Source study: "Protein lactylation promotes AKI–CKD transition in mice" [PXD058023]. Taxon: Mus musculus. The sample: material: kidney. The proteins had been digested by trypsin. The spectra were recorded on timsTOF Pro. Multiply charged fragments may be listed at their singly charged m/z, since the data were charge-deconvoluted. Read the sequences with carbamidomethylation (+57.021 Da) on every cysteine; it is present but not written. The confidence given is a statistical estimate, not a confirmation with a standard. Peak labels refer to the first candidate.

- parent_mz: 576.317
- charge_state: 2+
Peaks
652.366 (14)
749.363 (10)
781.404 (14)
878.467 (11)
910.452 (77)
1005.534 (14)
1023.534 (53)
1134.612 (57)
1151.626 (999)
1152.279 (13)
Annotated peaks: 652.366 y4; 781.404 y5 +E; 910.452 y6 +E; 1023.534 y7 +L; 1005.534 b7; 1151.626 p
Assignment: KLEEYK[+86.0368]QK
Estimated probability: 35%
Close rivals: none close
Neutral mass: 1150.619 Da